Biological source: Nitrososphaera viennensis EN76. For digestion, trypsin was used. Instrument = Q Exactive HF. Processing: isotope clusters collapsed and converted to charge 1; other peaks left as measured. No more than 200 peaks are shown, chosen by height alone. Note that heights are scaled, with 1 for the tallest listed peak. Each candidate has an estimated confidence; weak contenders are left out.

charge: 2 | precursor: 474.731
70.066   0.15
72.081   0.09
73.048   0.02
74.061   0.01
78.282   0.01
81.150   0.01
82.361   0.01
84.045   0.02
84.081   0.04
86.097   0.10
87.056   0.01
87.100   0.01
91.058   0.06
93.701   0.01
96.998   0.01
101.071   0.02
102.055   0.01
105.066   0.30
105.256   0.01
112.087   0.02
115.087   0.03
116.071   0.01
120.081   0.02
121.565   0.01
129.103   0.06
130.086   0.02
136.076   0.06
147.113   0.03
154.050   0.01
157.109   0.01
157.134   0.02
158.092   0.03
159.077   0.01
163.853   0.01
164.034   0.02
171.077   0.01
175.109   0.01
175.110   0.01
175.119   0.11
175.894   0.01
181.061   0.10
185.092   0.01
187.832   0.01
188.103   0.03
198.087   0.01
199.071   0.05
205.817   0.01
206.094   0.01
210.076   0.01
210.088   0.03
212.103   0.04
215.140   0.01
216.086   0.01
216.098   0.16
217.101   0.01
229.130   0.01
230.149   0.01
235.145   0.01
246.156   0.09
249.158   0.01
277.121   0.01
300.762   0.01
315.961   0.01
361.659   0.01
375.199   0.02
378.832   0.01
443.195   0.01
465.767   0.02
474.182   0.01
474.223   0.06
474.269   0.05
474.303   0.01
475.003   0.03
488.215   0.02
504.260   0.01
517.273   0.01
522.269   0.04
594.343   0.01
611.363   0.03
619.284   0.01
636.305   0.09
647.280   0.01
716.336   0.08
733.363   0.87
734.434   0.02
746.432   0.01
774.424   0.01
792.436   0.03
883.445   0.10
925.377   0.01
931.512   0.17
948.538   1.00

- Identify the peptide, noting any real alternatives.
  SQPNFEAR - high

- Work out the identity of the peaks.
  Imm-P	70.066
Imm-E-H2O	84.045
Imm-N	87.056
Imm-Q	101.071
Imm-E	102.055
Imm-R-NH3	112.087
Imm-F	120.081
y1-H2O	157.109
y1-NH3	158.092
y1	175.119
a2	188.103
b2-H2O	198.087
b2-NH3	199.071
int PN	212.103
b2	216.098
b2 M+1	217.101
y2-NH3	229.130
y2	246.156
int FE	277.121
y3	375.199
int PNFE	488.215
y4-H2O	504.260
y4	522.269
y5-NH3	619.284
y5	636.305
y6-NH3	716.336
y6	733.363

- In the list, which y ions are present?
  y1, y2, y3, y4, y5 and y6.

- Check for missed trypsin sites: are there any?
  No site was missed.

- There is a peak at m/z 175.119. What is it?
  Identity of m/z 175.119: y1 - the last residue (R), charge 1+.

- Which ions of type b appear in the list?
  b2.